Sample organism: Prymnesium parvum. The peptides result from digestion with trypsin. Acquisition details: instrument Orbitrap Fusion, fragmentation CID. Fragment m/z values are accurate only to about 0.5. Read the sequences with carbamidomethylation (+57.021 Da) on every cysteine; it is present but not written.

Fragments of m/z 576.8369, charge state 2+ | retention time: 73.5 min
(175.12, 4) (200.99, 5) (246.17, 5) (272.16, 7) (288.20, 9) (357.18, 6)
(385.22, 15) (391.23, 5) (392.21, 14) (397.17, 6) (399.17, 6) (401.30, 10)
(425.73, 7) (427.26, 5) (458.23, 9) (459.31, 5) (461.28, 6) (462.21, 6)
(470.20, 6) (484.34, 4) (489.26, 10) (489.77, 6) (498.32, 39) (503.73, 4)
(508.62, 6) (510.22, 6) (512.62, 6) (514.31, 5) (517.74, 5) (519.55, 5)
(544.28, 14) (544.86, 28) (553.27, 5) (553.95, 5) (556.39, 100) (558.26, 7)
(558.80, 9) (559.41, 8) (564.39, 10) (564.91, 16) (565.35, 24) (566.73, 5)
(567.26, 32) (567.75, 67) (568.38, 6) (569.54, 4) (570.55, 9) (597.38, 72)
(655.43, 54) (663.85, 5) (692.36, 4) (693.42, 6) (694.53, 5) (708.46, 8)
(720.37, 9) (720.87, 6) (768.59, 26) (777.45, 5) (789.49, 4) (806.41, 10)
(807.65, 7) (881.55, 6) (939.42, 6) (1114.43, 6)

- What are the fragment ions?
  175.12 is y1+, 200.99 is b2+, 272.16 is b3+, 357.18 is a4+, 385.22 is b4+, 459.31 is y4+, 498.32 is b5+, 556.39 is y5+, 567.75 is parent-H2O++, 597.38 is b6+, 655.43 is y6+, 768.59 is y7+, 789.49 is b8-H2O+, 881.55 is y8+

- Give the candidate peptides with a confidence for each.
  AEALLVPINGR (firm, 99%)

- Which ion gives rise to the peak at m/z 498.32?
  For m/z 498.32, the assignment is b5+: the first 5 residues (AEALL), charge 1+.